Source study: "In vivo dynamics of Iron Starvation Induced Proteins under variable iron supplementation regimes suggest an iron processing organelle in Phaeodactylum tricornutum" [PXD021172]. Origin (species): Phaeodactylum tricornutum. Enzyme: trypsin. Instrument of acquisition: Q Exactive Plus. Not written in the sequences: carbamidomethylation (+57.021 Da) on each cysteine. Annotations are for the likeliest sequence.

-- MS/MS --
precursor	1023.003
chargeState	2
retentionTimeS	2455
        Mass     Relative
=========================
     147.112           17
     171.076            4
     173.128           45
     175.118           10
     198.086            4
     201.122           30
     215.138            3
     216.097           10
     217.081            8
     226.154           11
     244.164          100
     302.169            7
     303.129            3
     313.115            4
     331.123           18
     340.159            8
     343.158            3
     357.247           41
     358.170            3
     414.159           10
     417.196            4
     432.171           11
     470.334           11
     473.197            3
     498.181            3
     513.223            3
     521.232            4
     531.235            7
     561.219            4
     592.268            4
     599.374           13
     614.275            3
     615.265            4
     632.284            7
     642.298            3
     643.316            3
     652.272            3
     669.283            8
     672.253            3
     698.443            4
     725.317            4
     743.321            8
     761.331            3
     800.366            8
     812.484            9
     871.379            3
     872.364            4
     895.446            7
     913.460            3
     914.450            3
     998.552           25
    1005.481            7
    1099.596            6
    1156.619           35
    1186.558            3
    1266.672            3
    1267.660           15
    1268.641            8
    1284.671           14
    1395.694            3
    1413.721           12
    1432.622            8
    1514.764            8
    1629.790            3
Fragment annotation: 147.112 -> y1; 244.164 -> y2; 357.247 -> y3; 470.334 -> y4; 599.374 -> y5; 698.443 -> y6; 812.484 -> y7; 998.552 -> y9; 1099.596 -> y10; 1156.619 -> y11; 1284.671 -> y12; 1413.721 -> y13; 1514.764 -> y14; 201.122 -> b2; 302.169 -> b3; 417.196 -> b4; 531.235 -> b5; 632.284 -> b6; 761.331 -> b7; 226.154 -> y2-H2O; 1266.672 -> y12-H2O; 1267.660 -> y12-NH3; 1395.694 -> y13-H2O; 513.223 -> b5-H2O; 614.275 -> b6-H2O; 615.265 -> b6-NH3; 743.321 -> b7-H2O; 871.379 -> b8-H2O; 872.364 -> b8-NH3; 173.128 -> a2; 198.086 -> int(NT-H2O); 216.097 -> int(NT); 217.081 -> int(TD); 313.115 -> int(TDN-H2O); 331.123 -> int(TDN); 343.158 -> int(ENV); 432.171 -> int(TDNT); 473.197 -> int(NTEQ)
Candidate: TVTDNTEQGTGENVEILPK
Match confidence: 99%
Modifications: none | Formula: C85H141N23O35 | Theoretical neutral mass: 2043.9960 Da | Matched intensity: 80% | Bond coverage: 16 of 18 | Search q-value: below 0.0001 | Source protein: Nicotinate phosphoribosyltransferase (PTTT1_LOCUS23215, A0A8J9X3K5) | Position in protein: 249-267 | Neutral mass: 2043.991 Da | Residues the ladder does not order: T1-V2, G11-E12